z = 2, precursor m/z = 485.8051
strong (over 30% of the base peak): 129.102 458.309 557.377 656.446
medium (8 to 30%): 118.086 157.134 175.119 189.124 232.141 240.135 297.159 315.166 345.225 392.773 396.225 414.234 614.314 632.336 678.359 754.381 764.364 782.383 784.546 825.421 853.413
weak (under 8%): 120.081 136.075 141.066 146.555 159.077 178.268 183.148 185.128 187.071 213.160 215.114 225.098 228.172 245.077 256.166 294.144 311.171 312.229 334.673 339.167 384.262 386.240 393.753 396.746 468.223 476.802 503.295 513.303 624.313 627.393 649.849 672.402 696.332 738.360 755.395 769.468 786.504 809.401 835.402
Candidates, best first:
1. GEKVVLIGR (near certain)
Modified residues: none
Theoretical neutral mass: 969.5971 Da
Precursor error: -1.5 ppm
Bond coverage: 7 of 8
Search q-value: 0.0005
Source protein: Sideroflexin-3 (SFXN3, Q9BWM7)
Assignments:
y1 175.119
y2 232.141
y3 345.225
y4 458.309
y5 557.377
y6 656.446
y7 784.546
y7++ 392.773
b2 187.071
b3 315.166
b4 414.234
b5 513.303
y2-NH3 215.114
y7-NH3++ 384.262
b3-H2O 297.159
b4-H2O 396.225
a2 159.077
a4 386.240
precursor-H2O++ 476.802
VL internal 213.160
KV internal 228.172
VVL internal 312.229

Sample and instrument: Taxonomy: Homo sapiens. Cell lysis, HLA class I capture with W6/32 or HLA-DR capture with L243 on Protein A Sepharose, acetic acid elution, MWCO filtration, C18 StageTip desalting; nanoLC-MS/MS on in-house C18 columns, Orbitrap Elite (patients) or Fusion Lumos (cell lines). Conditions of this sample: clinical group: acute myeloid leukemia; extract: HLA-bound peptides (immunoprecipitation). Enzyme field: none; sample not digested. Ion dissociation was performed by HCD.